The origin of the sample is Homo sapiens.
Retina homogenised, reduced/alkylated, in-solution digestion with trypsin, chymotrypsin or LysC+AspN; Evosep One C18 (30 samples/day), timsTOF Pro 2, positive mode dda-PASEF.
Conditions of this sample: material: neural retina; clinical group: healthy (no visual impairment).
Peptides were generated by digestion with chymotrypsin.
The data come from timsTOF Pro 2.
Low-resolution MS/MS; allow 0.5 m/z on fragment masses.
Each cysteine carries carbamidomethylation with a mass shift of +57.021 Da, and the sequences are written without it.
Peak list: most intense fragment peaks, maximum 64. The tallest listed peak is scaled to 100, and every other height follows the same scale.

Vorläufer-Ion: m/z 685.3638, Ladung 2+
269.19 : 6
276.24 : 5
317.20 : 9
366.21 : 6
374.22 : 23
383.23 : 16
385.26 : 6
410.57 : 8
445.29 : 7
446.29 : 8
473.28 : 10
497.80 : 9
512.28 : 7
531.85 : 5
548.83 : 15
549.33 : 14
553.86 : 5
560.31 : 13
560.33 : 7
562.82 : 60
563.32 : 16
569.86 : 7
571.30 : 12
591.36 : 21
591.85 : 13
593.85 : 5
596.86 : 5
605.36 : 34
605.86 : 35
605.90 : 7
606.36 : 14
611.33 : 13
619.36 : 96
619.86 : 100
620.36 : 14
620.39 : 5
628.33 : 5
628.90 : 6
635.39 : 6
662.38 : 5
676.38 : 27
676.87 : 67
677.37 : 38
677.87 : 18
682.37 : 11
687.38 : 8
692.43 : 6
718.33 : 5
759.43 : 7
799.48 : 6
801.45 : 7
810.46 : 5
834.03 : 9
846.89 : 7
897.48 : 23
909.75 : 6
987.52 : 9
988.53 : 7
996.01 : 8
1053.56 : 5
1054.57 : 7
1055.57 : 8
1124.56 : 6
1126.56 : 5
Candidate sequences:
1. MGKGVSKAVEHIN 99%
Chemical formula: C58H100N18O18S
Precursor error: -3.9 ppm
Intensity explained: 50%
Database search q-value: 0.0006
Protein: Alpha-enolase (ENO1, P06733)
Protein positions: 58-70
Protein's organism: Homo sapiens
Order not shown by the fragments: none
Assignments:
317.20  b3
366.21  y3-NH3
374.22  b4
383.23  y3
445.29  a5
473.28  b5
512.28  y4
560.31  b6
562.82  b11²⁺
591.36  y11²⁺
611.33  y5
619.36  b12²⁺
619.86  y12²⁺
676.38  precursor-H2O²⁺
682.37  y6
759.43  b8
810.46  y7
897.48  y8
987.52  b10
988.53  b10 isotope
1053.56  y10
1124.56  b11